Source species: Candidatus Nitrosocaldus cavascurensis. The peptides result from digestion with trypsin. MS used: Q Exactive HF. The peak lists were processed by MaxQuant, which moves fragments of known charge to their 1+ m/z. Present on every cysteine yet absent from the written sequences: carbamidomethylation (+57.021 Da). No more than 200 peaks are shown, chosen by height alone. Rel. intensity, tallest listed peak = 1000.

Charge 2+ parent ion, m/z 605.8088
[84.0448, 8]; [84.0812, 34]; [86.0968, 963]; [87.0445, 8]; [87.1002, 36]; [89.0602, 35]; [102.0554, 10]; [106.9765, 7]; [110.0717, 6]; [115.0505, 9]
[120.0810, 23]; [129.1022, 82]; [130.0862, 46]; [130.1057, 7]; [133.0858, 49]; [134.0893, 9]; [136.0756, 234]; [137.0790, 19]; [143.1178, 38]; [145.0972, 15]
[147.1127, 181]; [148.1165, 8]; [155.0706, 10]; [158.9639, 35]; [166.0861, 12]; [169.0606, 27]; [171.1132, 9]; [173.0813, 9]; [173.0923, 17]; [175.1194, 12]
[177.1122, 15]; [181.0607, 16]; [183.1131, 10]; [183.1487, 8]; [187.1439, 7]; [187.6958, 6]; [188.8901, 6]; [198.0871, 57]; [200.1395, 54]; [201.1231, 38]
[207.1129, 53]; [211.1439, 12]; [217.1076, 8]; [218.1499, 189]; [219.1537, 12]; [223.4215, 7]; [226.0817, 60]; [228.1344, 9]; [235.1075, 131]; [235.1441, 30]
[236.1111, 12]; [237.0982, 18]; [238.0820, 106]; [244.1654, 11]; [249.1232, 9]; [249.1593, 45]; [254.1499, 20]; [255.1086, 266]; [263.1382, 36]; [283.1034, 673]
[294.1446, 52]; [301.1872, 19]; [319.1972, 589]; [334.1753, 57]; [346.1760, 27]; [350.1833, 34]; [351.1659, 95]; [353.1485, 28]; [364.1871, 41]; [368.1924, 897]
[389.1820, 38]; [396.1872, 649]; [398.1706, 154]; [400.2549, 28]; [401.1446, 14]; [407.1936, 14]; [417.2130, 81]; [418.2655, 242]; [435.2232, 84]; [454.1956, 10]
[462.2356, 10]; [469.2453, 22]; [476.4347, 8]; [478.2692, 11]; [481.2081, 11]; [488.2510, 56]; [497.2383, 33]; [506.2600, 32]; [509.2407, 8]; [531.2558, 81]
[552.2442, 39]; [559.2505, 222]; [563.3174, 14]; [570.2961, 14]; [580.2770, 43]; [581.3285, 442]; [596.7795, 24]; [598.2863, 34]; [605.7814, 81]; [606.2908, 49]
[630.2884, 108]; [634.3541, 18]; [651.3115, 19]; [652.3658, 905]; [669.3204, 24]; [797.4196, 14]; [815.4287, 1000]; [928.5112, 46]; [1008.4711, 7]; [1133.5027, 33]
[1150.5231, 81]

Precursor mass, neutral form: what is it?
1209.603 Da, which is the difference m/z − 1.00728 multiplied by 2.

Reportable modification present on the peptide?
The answer is yes: cyclisation to pyroglutamate on the N-terminus.

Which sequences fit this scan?
1. [Gln->pyro-Glu]-QGGGLYAYVTAK: almost certain, 99%

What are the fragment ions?
815.43  y7
86.10  imm. L/I
652.37  y6
368.19  a5
283.10  b4
396.19  b5
319.20  y3
581.33  y5
255.11  a4
418.27  y4
136.08  imm. Y
559.25  b6
218.15  y2
147.11  y1
398.17  int YAY
235.11  int YA
630.29  b7
435.22  int AYVT
129.10  y1-H2O
531.26  a6
226.08  b3
198.09  a3
334.18  int GLY
200.14  y2-H2O
207.11  int YA-CO
928.51  y8
130.09  y1-NH3
364.19  int YVT
143.12  int GL-CO
201.12  y2-NH3
263.14  int YV
87.10  imm. L/I+i
84.08  imm. K-NH3
497.24  int YAYV
235.14  int YV-CO
400.25  y4-H2O
169.06  b2
346.18  int YVT-H2O
301.19  y3-H2O
137.08  imm. Y+i
634.35  y6-H2O
173.09  int TA
145.10  int TA-CO
797.42  y7-H2O
563.32  y5-H2O
236.11  int YA+i
219.15  y2+i
171.11  int GL
115.05  int GG
228.13  int GGL
84.04  a1
148.12  y1+i
130.11  y1-H2O+i

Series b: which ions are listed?
b2, b3, b4, b5, b6 and b7.

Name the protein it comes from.
YNCE-like beta-propeller domain-containing protein (NCAV_0415, A0A2K5APS5), residues 642 to 653.

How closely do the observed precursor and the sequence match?
0.0 ppm, based on a calculated m/z of 605.8088.

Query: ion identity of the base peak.
Ion: y7. m/z: 815.4287. Corresponds to the last 7 residues (YAYVTAK), charge 1+.